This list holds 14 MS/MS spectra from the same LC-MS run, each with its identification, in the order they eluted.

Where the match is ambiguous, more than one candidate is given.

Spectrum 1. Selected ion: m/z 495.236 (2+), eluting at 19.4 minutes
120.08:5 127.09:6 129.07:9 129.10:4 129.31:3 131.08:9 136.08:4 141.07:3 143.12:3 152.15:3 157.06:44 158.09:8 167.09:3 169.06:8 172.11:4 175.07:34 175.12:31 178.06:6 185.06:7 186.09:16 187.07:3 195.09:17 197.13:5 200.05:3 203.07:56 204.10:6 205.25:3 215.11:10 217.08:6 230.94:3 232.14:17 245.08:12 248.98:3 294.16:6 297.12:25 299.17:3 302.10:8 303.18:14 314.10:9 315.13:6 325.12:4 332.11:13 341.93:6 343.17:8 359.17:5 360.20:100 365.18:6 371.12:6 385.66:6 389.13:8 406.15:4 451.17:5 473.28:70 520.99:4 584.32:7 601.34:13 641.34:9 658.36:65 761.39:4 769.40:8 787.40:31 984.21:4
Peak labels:
y1 +R: 175.12
y2 +G: 232.14
y3 +A: 303.18
y4 +G: 360.20
y5 +L: 473.28
y6 +Q: 601.34
y7 +G: 658.36
y8 +E: 787.40
b2 +SD: 203.07
b3 +E: 332.11
b4 +G: 389.13
y1-NH3: 158.09
y2-NH3: 215.11
y4-NH3: 343.17
y6-NH3: 584.32
y7-NH3: 641.34
y8-H2O: 769.40
b2-H2O: 185.06
b3-H2O: 314.10
b4-H2O: 371.12
a2: 175.07
internal GA: 129.07
internal EG-H2O: 169.06
internal GQ: 186.09
internal EG: 187.07
internal DE-CO: 217.08
internal DE: 245.08
internal EGQ-H2O: 297.12
internal GQL: 299.17
internal DEG: 302.10
internal EGQ: 315.13
Peptide matches: {"SDEGQLGAGR": "high"}
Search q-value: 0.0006
Source protein: RCR-type E3 ubiquitin transferase (PTSG_11546, F2TVK2)
Residues: 969-978
Residues whose order the peaks leave open: S1-D2

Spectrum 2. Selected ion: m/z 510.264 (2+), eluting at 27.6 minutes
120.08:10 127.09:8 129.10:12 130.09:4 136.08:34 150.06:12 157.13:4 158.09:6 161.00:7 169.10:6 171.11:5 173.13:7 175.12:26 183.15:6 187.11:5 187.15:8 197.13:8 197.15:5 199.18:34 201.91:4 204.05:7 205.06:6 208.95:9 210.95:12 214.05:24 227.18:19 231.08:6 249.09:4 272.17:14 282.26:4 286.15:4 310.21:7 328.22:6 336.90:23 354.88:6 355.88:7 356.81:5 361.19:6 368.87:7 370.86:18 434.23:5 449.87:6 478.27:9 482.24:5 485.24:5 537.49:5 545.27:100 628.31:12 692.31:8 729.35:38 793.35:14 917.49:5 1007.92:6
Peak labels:
y1 +R: 175.12
y3 +GE: 361.19
y5 +PS: 545.27
y6 +M[+15.9949]: 692.31
y7 +T: 793.35
b2 +LL: 227.18
b3 +T: 328.22
y1-NH3: 158.09
y2-H2O: 286.15
y6-CH4SO: 628.31
y7-CH4SO: 729.35
b3-H2O: 310.21
a2: 199.18
Peptide matches: {"LLTM[+15.9949]PSGER": "high"}
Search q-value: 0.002
Source protein: Cytoplasmic dynein 2 heavy chain 1 (PTSG_08094, F2UHZ4)
Residues: 2086-2094
Residues whose order the peaks leave open: P5-S6, G7-E8

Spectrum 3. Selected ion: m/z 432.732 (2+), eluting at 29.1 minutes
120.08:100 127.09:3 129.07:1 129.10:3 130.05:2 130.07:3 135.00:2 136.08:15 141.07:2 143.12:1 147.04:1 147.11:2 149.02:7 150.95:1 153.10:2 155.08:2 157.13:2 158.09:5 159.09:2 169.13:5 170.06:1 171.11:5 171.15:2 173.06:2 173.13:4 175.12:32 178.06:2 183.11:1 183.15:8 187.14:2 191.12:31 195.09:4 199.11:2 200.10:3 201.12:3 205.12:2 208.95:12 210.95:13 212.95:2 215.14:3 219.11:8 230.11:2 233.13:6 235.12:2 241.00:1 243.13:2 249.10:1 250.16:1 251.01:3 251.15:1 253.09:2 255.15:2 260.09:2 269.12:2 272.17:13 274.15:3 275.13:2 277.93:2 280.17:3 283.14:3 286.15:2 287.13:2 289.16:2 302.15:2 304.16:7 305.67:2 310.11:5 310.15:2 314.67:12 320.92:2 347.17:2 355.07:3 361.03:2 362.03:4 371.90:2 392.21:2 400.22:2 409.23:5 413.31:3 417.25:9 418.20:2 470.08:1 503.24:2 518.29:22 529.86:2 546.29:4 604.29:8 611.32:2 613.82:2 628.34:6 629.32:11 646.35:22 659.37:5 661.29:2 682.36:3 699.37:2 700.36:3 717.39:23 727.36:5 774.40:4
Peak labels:
y1 +R: 175.12
y2 +E: 304.16
y3 +L: 417.25
y4 +T: 518.29
y5 +Q: 646.35
y6 +A: 717.39
b2 +FA: 219.11
b3 +Q: 347.17
y1-NH3: 158.09
y2-H2O: 286.15
y2-NH3: 287.13
y3-NH3: 400.22
y5-H2O: 628.34
y5-NH3: 629.32
y5-H2O++: 314.67
y6-H2O: 699.37
y6-NH3: 700.36
a2: 191.12
internal TL-CO: 187.14
internal AQ: 200.10
internal TL: 215.14
internal QT: 230.11
internal LE: 243.13
imm(F): 120.08
Peptide matches: {"FAQTLER": "high"}
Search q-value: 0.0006
Source protein: Vesicle-fusing ATPase (PTSG_11682, F2TYA0)
Residues: 57-63
Residues whose order the peaks leave open: none

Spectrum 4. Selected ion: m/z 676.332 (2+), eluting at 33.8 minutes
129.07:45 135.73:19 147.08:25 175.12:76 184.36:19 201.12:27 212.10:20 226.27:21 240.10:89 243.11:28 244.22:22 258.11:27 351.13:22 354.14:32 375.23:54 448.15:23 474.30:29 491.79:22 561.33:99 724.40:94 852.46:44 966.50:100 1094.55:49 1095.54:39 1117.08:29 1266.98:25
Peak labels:
y1 +R: 175.12
y3 +TV: 375.23
y4 +V: 474.30
y5 +S: 561.33
y6 +Y: 724.40
y7 +Q: 852.46
y8 +N: 966.50
y9 +Q: 1094.55
b2 +EQ: 258.11
b2-H2O: 240.10
internal VT: 201.12
internal QN: 243.11
Peptide matches: {"EQQNQYSVTVR": "high"}
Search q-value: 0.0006
Source protein: Cadherin (PTSG_06458, F2UFV3)
Residues: 3007-3017
Residues whose order the peaks leave open: E1-Q2, T9-V10

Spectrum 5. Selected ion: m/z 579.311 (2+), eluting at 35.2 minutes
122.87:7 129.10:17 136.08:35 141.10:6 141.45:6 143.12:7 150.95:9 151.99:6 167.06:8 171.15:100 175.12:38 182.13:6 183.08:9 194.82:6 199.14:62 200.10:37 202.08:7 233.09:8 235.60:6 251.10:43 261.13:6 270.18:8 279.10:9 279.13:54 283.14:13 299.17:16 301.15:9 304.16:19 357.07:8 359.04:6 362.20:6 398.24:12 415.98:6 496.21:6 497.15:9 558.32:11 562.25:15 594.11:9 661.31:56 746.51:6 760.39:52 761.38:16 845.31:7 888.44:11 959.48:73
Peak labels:
y1 +R: 175.12
y2 +E: 304.16
y4 +EE: 562.25
y5 +V: 661.31
y6 +V: 760.39
y7 +Q: 888.44
y8 +A: 959.48
b2 +VV: 199.14
b3 +A: 270.18
b4 +Q: 398.24
a2: 171.15
internal AQ: 200.10
internal VAQ: 299.17
Peptide matches: {"VVAQVVEEER": "high"}
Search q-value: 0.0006
Source protein: Tryptophan--tRNA ligase, cytoplasmic (PTSG_04448, F2U8L2)
Residues: 47-56
Residues whose order the peaks leave open: none

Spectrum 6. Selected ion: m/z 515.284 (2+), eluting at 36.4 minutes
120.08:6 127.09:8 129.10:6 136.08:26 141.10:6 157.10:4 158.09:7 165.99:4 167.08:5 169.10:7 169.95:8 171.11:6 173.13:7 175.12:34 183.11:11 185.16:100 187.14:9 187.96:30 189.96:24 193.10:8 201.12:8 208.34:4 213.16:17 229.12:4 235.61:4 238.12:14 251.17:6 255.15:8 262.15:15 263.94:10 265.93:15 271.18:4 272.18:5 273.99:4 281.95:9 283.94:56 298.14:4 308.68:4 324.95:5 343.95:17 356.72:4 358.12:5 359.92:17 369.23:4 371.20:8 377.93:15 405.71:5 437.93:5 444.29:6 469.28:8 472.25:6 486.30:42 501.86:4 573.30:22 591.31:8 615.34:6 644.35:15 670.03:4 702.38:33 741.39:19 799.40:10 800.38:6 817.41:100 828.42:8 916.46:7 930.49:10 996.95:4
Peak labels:
y1 +R: 175.12
y4 +PTI: 486.30
y5 +E: 615.34
y6 +S: 702.38
y7 +D: 817.41
y8 +I: 930.49
b2 +VI: 213.16
y1-NH3: 158.09
y2-NH3: 271.18
y4-NH3: 469.28
y7-H2O: 799.40
y7-NH3: 800.38
a2: 185.16
internal ID-CO: 201.12
internal ID: 229.12
Peptide matches: {"VIDSEPTIR": "high"}
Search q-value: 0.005
Source protein: Polypyrimidine tract-binding protein 1 isoform d (PTSG_00625, F2TX08)
Residues: 83-91
Residues whose order the peaks leave open: P6-I8

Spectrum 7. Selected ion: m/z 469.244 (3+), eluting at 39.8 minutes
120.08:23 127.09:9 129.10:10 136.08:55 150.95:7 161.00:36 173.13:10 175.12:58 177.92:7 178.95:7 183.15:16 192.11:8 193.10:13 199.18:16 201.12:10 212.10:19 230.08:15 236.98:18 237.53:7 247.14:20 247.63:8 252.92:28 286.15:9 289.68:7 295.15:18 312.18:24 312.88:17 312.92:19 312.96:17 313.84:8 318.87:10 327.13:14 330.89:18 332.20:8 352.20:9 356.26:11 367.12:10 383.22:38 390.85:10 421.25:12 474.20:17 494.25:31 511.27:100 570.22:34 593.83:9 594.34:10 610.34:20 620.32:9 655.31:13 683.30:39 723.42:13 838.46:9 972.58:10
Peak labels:
y1 +R: 175.12
y2 +H: 312.18
y3 +A: 383.22
y3++: 192.11
y4 +Q: 511.27
y5 +V: 610.34
y6 +L: 723.42
y7 +D: 838.46
b7: 683.30
y2-NH3: 295.15
y4-NH3: 494.25
y4-NH3++: 247.63
a2: 183.15
a7: 655.31
internal PND: 327.13
internal PNDGAD: 570.22
Peptide matches: {"LPNDGADLVQAHR": "high"}
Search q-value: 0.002
Source protein: Dynein heavy chain, cytoplasmic (PTSG_05192, F2UAS2)
Residues: 969-981
Residues whose order the peaks leave open: L1-A6

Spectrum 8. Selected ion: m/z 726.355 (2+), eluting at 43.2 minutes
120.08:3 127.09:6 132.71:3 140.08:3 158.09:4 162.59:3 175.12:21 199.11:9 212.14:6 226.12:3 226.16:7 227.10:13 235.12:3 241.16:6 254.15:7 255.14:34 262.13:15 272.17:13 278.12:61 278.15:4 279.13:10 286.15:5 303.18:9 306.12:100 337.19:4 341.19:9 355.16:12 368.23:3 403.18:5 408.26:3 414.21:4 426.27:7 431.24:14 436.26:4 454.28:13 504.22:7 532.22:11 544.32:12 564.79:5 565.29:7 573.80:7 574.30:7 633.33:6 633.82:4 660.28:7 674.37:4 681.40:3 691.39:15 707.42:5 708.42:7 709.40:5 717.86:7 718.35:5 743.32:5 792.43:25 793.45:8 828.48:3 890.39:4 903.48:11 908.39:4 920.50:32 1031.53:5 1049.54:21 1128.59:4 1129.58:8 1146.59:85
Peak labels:
y1 +R: 175.12
y2 +Q: 303.18
y3 +Q: 431.24
y4 +I: 544.32
y5 +F: 691.39
y6 +T: 792.43
y7 +Q: 920.50
y8 +E: 1049.54
y9 +P: 1146.59
y9++: 573.80
b3 +[-17.0265]-QGH: 306.12
b4 +P: 403.18
b5 +E: 532.22
b6 +Q: 660.28
b8 +TF: 908.39
y1-NH3: 158.09
y2-NH3: 286.15
y3-NH3: 414.21
y5-NH3: 674.37
y7-NH3: 903.48
y8-H2O: 1031.53
y9-H2O: 1128.59
y9-NH3: 1129.58
y9-H2O++: 564.79
y9-NH3++: 565.29
y10-H2O++: 633.33
y10-NH3++: 633.82
b7-H2O: 743.32
b8-H2O: 890.39
a3: 278.12
a5: 504.22
internal PE-CO: 199.11
internal PE: 227.10
internal HP: 235.12
internal PEQ: 355.16
imm(F): 120.08
y9++ M+1: 574.30
Peptide matches: {"[-17.0265]-QGHPEQTFIQQR": "high"}
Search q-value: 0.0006
Source protein: Spectrin (PTSG_09540, F2ULA6)
Residues: 243-254
Residues whose order the peaks leave open: Q1-H3

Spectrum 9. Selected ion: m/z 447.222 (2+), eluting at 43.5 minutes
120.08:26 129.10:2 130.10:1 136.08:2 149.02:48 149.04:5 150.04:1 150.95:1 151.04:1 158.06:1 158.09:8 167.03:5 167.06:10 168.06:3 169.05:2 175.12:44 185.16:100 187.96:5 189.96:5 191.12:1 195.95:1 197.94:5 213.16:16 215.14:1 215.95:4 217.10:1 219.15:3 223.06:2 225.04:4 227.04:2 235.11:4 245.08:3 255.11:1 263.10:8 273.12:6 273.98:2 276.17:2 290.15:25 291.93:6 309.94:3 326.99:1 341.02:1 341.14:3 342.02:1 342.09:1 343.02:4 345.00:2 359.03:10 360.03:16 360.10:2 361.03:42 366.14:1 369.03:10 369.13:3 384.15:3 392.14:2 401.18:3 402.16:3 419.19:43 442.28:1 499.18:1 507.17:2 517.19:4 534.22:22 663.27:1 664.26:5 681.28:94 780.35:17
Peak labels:
y1 +R: 175.12
y2 +D: 290.15
y3 +E: 419.19
y4 +D: 534.22
y5 +F: 681.28
y5++: 341.14
y6 +V: 780.35
b2 +LV: 213.16
y1-NH3: 158.09
y2-NH3: 273.12
y3-H2O: 401.18
y3-NH3: 402.16
y4-NH3: 517.19
y5-H2O: 663.27
y5-NH3: 664.26
a2: 185.16
internal FD-CO: 235.11
internal DE: 245.08
internal FD: 263.10
internal DED-H2O: 342.09
internal DED: 360.10
internal FDE: 392.14
internal FDED: 507.17
imm(F): 120.08
Peptide matches: {"LVFDEDR": "high"}
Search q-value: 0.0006
Source protein: Dynein axonemal heavy chain 7 (PTSG_07966, F2UGU8)
Residues: 2343-2349
Residues whose order the peaks leave open: none

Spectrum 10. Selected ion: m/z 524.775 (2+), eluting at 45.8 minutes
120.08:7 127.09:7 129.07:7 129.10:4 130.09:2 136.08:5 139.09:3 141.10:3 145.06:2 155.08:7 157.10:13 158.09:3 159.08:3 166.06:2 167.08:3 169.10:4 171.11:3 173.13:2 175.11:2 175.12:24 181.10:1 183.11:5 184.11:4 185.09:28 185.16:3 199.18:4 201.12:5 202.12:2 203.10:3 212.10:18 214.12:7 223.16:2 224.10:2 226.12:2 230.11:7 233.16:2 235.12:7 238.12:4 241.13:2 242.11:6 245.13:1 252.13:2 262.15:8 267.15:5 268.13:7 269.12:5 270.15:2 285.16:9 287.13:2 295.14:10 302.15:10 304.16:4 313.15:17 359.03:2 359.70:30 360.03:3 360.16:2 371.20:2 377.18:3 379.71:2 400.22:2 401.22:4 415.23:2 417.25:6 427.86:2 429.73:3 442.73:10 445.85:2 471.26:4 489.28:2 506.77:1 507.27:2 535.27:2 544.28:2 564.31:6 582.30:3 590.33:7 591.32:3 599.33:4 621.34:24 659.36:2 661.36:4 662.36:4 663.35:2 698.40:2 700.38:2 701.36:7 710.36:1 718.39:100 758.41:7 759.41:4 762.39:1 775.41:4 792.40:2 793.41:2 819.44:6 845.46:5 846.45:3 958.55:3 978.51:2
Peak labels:
y1 +R: 175.12
y2 +E: 304.16
y3 +L: 417.25
y4 +F: 564.31
y5 +G: 621.34
y6 +P: 718.39
y6++: 359.70
y7 +T: 819.44
b2 +AG: 129.07
b3 +T: 230.11
y1-NH3: 158.09
y2-NH3: 287.13
y3-NH3: 400.22
y6-H2O: 700.38
y6-NH3: 701.36
y7-H2O++: 401.22
b3-H2O: 212.10
b4-H2O: 313.15
a3: 202.12
internal PG-CO: 127.09
internal PG: 155.08
internal GT: 159.08
internal TT-CO: 175.11
internal TT-H2O: 185.09
internal TT: 203.10
internal PGF: 302.15
internal PGFL: 415.23
internal PGFLE: 544.28
imm(F): 120.08
Peptide matches: {"AGTTPGFLER": "high"}
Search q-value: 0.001
Source protein: Dynein heavy chain 6 (PTSG_11867, F2U1T2)
Residues: 1190-1199
Residues whose order the peaks leave open: A1-G2

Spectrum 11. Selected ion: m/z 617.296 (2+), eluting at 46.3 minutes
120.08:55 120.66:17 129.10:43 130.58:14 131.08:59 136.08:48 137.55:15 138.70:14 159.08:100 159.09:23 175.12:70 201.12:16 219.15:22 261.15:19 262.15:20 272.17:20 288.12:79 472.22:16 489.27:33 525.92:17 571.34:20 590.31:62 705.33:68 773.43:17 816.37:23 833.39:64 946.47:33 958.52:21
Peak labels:
y1 +R: 175.12
y2 +S: 262.15
y5 +AAW: 590.31
y6 +D: 705.33
y7 +Q: 833.39
y8 +L: 946.47
b2 +SA: 159.08
b3 +E: 288.12
y7-NH3: 816.37
a2: 131.08
imm(W): 159.09
Peptide matches: {"SAELQDAAWSR": "high"}
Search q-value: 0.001
Source protein: VWFA domain-containing protein (PTSG_10910, F2URC9)
Residues: 721-731
Residues whose order the peaks leave open: S1-A2, A7-W9

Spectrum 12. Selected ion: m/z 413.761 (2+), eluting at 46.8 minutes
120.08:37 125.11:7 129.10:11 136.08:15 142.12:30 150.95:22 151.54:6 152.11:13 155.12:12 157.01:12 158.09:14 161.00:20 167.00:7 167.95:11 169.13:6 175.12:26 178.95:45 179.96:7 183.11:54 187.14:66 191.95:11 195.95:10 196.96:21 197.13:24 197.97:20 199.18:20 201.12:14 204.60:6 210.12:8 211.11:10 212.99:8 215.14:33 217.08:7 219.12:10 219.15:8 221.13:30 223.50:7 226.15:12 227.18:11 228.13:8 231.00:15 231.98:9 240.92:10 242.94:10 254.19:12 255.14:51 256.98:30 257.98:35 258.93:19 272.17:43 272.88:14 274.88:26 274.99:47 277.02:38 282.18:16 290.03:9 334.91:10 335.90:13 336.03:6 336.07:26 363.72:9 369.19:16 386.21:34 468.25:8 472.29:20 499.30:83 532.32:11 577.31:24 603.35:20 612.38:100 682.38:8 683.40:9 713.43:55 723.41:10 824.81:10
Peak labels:
y1 +R: 175.12
y2 +P: 272.17
y3 +N: 386.21
y4 +L: 499.30
y5 +I: 612.38
y6 +T: 713.43
b2 +LT: 215.14
y1-NH3: 158.09
y2-NH3: 255.14
y3-NH3: 369.19
b2-H2O: 197.13
a2: 187.14
Peptide matches: {"LTILNPR": "high"}
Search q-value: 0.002
Source protein: ATP-citrate synthase (PTSG_09520, F2UL87)
Residues: 266-272
Residues whose order the peaks leave open: none

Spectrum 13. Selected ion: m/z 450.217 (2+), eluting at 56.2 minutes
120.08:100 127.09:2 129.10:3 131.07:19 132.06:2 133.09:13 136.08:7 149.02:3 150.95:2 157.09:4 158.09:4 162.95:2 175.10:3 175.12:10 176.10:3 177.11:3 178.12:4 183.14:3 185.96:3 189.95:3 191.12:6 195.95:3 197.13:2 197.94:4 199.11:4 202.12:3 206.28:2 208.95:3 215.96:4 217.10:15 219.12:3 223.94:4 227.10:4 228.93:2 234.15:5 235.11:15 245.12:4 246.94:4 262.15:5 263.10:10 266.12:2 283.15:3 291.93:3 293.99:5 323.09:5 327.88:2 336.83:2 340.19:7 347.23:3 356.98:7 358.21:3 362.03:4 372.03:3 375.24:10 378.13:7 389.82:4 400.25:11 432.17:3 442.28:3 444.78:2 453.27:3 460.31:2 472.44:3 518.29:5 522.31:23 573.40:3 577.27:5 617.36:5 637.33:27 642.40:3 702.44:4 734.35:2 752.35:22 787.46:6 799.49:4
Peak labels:
y1 +R: 175.12
y2 +S: 262.15
y3 +L: 375.24
y4 +F: 522.31
y5 +D: 637.33
y6 +D: 752.35
b2 +FD: 263.10
b3 +D: 378.13
y1-NH3: 158.09
y2-NH3: 245.12
y3-NH3: 358.21
y6-H2O: 734.35
a2: 235.11
imm(F): 120.08
Peptide matches: {"FDDFLSR": "high"}
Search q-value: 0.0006
Source protein: MIR domain-containing protein (PTSG_02461, F2U297)
Residues: 2148-2154
Residues whose order the peaks leave open: none

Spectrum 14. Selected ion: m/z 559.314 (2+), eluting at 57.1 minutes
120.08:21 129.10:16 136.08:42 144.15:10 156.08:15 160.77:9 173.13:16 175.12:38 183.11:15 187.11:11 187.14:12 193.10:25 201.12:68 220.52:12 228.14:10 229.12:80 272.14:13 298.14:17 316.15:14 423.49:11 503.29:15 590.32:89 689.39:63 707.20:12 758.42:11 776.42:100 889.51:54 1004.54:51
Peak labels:
y1 +R: 175.12
y4 +TLN: 503.29
y5 +S: 590.32
y6 +V: 689.39
y7 +S: 776.42
y8 +L: 889.51
y9 +D: 1004.54
b2 +ID: 229.12
y2-NH3: 272.14
y7-H2O: 758.42
a2: 201.12
internal DLS-H2O: 298.14
internal DLS: 316.15
Peptide matches: {"IDLSVSTLNR": "high"}
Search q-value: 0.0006
Residues whose order the peaks leave open: T7-N9

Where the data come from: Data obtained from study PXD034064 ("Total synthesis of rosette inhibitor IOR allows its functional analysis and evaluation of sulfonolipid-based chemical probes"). The study examines the function and protein binding partners of the bacterial sulfonolipid IOR-1A, an inhibitor of rosette formation in the choanoflagellate Salpingoeca rosetta. Synthetic photoaffinity IOR probes were applied to live cells or lysates of S. rosetta and of the bacteria Algoriphagus machipongonensis and Echinicola pacifica. After UV crosslinking, probe-bound proteins were enriched and identified by chemical proteomics. Enzyme: trypsin.